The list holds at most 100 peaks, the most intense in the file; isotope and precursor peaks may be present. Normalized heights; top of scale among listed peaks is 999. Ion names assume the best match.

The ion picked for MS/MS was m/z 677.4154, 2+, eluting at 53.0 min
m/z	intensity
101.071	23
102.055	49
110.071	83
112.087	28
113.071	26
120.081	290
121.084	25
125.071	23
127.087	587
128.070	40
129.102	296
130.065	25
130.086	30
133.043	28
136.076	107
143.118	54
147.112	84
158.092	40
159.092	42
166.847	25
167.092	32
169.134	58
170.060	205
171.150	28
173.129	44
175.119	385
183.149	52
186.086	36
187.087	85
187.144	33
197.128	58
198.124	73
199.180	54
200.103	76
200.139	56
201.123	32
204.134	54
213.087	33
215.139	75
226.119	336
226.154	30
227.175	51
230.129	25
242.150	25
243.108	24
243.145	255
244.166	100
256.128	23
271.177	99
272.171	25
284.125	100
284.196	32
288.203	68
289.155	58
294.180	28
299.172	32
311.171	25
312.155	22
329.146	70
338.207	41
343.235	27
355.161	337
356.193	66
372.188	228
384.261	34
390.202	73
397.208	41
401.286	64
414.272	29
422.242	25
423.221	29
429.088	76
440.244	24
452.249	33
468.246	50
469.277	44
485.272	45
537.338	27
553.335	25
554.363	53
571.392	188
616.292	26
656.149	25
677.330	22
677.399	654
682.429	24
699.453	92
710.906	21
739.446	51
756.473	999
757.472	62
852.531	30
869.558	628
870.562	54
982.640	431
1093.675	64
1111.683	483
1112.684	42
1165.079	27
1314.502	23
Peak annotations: 175.119 y1 +R, 288.203 y2 +L, 401.286 y3 +L, 571.392 y5 +GL, 699.453 y6 +Q, 756.473 y7 +G, 869.558 y8 +L, 982.640 y9 +L, 1111.683 y10 +E, 243.145 b2 +[Carbamyl]-AK, 372.188 b3 +E, 485.272 b4 +L, 158.092 y1-NH3, 271.177 y2-NH3, 384.261 y3-NH3, 554.363 y5-NH3, 682.429 y6-NH3, 739.446 y7-NH3, 852.531 y8-NH3, 1093.675 y10-H2O, 226.119 b2-NH3, 355.161 b3-NH3, 468.246 b4-NH3, 186.086 internal GQ, 199.180 internal LL-CO, 227.175 internal LL, 243.108 internal GQG, 284.196 internal LLG, 299.172 internal LGQ, 356.193 internal LGQG, 101.071 Q immonium, 102.055 E immonium, 112.087 R-NH3 immonium, 757.472 y7 M+1, 870.562 y8 M+1, 1112.684 y10 M+1
Top candidate: [Carbamyl]-AKELLGQGLLLR (high)
PTMs: carbamylation on the N-terminus
Molecular formula: C60H108N18O17
Theoretical neutral mass: 1352.8140 Da

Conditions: The biological material was derived from Homo sapiens. Digestion of the proteins employed trypsin. The fragments were produced by HCD.